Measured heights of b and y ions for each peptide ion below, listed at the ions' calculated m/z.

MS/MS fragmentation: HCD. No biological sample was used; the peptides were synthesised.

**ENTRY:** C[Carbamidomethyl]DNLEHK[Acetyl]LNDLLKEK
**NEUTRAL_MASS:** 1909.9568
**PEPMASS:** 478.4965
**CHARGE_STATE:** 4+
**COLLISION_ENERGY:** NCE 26
Product m/z | I(rel) | annotation
----- | ----- | -----
147.113 | 170 | y1+
259.171 | 210 | y4++
276.065 | 230 | b2+
276.155 | 190 | y2+
315.713 | 450 | y5++
385.150 | 70 | b6++
389.513 | 60 | b9+++
390.108 | 150 | b3+
404.250 | 360 | y3+
427.250 | 290 | y10+++
427.856 | 230 | b10+++
430.248 | 70 | y7++
470.203 | 170 | b7++
470.265 | 150 | y11+++
486.790 | 170 | y8++
503.192 | 70 | b4+
507.959 | 220 | y12+++
517.334 | 999 | y4+
526.745 | 140 | b8++
545.974 | 609 | y13+++
571.843 | 290 | y9++
583.767 | 190 | b9++
584.316 | 539 | y14+++
588.958 | 120 | b14+++
630.419 | 180 | y5+
640.372 | 370 | y10++
641.280 | 979 | b10++
704.893 | 250 | y11++
745.445 | 140 | y6+
761.435 | 150 | y12++
769.293 | 60 | b6+
859.488 | 130 | y7+

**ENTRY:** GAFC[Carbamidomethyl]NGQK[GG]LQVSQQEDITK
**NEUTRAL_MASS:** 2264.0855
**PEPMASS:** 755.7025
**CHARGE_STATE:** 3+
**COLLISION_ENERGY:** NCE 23
Product m/z | I(rel) | annotation
----- | ----- | -----
147.113 | 100 | y1+
248.160 | 110 | y2+
276.134 | 100 | b3+
436.165 | 80 | b4+
474.735 | 110 | y8++
476.271 | 60 | y4+
524.269 | 60 | y9++
545.759 | 100 | b9++
605.314 | 130 | y5+
609.788 | 200 | b10++
659.322 | 200 | b11++
702.838 | 80 | b12++
733.373 | 320 | y6+
735.288 | 80 | b7+
765.910 | 110 | y12++
858.450 | 200 | y14++
861.431 | 250 | y7+
915.471 | 330 | y15++
948.463 | 999 | y8+
977.426 | 130 | b8+
995.487 | 440 | y16++
1047.532 | 609 | y9+
1069.021 | 110 | y17++
1090.510 | 160 | b9+
1175.590 | 210 | y10+
1317.637 | 70 | b11+

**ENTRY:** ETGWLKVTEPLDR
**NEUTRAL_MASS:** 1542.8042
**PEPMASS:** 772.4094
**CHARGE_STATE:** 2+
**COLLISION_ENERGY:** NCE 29
Product m/z | I(rel) | annotation
----- | ----- | -----
175.119 | 330 | y1+
231.098 | 80 | b2+
288.119 | 130 | b3+
474.198 | 250 | b4+
479.272 | 100 | y8++
500.283 | 569 | y4+
535.814 | 110 | y9++
587.282 | 230 | b5+
628.854 | 110 | y10++
629.325 | 190 | y5+
657.364 | 270 | y11++
707.888 | 370 | y12++
715.377 | 60 | b6+
730.373 | 809 | y6+
814.446 | 300 | b7+
829.441 | 999 | y7+
915.493 | 70 | b8+
957.536 | 899 | y8+
1044.536 | 130 | b9+
1070.620 | 470 | y9+
1256.700 | 20 | y10+
1313.721 | 20 | y11+
1369.700 | 110 | b12+